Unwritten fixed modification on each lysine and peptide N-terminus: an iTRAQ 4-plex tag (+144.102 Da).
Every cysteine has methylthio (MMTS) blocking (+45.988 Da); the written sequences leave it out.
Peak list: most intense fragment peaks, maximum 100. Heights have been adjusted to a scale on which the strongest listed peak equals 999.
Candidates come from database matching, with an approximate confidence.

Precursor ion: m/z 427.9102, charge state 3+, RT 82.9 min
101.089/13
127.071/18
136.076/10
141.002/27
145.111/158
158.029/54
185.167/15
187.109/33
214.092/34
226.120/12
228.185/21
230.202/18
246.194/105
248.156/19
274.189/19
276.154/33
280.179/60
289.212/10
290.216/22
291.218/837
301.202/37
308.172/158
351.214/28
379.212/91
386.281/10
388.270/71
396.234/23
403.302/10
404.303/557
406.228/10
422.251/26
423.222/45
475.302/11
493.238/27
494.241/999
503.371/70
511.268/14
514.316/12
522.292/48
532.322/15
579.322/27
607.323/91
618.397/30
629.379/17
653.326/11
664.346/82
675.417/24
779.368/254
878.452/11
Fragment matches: 291.218 y(1)+, 404.303 y(2)+, 503.371 y(3)+, 618.397 y(4)+, 675.417 y(5)+, 308.172 b(1)+, 379.212 b(2)+, 494.241 b(3)+, 607.323 b(4)+, 664.346 b(5)+, 779.368 b(6)+, 878.452 b(7)+, 274.189 y(1)-NH3+, 280.179 a(1)+, 351.214 a(2)+, 136.076 immonium Y, 145.111 whole tag
Candidate: YADIGDVIK
Conf.: 99%
Mods: only the fixed ones; Precursor mass error: -10.3 ppm; Backbone bonds with an ion: 8 of 8; Order taken from the database: none
Likely interfering peptide: MFVMPGSPK, 3+, precursor 427.91. Ions: 388.270 y(2)+, 423.222 b(2)+, 475.302 y(3)+, 522.292 b(3)+, 532.322 y(4)+, 629.379 y(5)+, 653.326 b(4)+

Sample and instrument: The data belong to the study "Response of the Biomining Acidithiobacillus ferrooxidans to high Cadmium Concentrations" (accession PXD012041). The origin of the sample is Acidithiobacillus ferrooxidans ATCC 53993. The study asks how the biomining acidophile Acidithiobacillus ferrooxidans ATCC 53993 copes with high cadmium concentrations. Cells grown without cadmium, cells adapted to 100 mM CdSO4 and cells given a 60 min shock in 75 mM CdSO4 were compared by iTRAQ 4-plex quantitative proteomics. The three labelled samples were pooled into one mix, which was injected three times as technical replicates. The digest was prepared with trypsin. Instrument | TripleTOF 5600.